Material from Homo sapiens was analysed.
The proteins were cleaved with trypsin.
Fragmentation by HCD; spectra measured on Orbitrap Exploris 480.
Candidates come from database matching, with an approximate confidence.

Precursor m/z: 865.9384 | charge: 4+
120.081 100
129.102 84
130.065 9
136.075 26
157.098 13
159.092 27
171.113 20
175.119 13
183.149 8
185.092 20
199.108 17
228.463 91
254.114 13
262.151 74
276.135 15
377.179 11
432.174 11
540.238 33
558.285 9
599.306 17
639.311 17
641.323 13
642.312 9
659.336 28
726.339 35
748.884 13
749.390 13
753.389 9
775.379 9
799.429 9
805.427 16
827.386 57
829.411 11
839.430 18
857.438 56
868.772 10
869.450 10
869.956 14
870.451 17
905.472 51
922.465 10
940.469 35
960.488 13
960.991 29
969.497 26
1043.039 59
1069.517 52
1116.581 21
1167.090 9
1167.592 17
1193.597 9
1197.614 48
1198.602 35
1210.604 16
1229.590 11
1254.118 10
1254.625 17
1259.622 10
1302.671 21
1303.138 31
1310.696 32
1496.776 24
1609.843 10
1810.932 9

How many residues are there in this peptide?
The peptide is 30 residues long.

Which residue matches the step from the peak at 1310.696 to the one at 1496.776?
The spacing of 186.080 matches tryptophan (W), whose residue mass is 186.079.

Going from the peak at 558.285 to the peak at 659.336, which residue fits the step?
Delta = 101.051; match: threonine (T) (residue mass 101.048).

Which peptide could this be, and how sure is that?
{"VKDSQTPTPSSTFFQAELWIKELTSVYDSR": "98%"}

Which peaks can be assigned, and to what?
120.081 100 F immonium
129.102 84 ?
130.065 9 ?
136.075 26 Y immonium
157.098 13 int(PS-CO)
159.092 27 W immonium
171.113 20 int(TP-CO)
175.119 13 y1+
183.149 8 ?
185.092 20 int(PS)
199.108 17 int(TP)
228.463 91 ?
254.114 13 ?
262.151 74 y2+
276.135 15 int(FQ)
377.179 11 y3+
432.174 11 int(DSQT)
540.238 33 y4+
558.285 9 b5+
599.306 17 y10++
639.311 17 y5+
641.323 13 b6-H2O+
642.312 9 b6-NH3+
659.336 28 b6+
726.339 35 y6+
748.884 13 y12++
749.390 13 y12++ isotope
753.389 9 ?
775.379 9 ?
799.429 9 ?
805.427 16 y13++
827.386 57 y7+
829.411 11 ?
839.430 18 b8-H2O+
857.438 56 b8+
868.772 10 y22+++
869.450 10 ?
869.956 14 y14++
870.451 17 y14++ isotope
905.472 51 y15++
922.465 10 y8-H2O+
940.469 35 y8+
960.488 13 y16-H2O++
960.991 29 y16-NH3++
969.497 26 y16++
1043.039 59 y17++
1069.517 52 y9+
1116.581 21 y18++
1167.090 9 y19++
1167.592 17 y19++ isotope
1193.597 9 ?
1197.614 48 y10+
1198.602 35 ?
1210.604 16 y20++
1229.590 11 b12+
1254.118 10 y21++
1254.625 17 y21++ isotope
1259.622 10 ?
1302.671 21 y22++
1303.138 31 ?
1310.696 32 y11+
1496.776 24 y12+
1609.843 10 y13+
1810.932 9 ?

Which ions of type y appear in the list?
y1, y2, y3, y4, y5, y6, y7, y8, y9, y10, y11, y12, y13, y14, y15, y16, y17, y18, y19, y20, y21 and y22.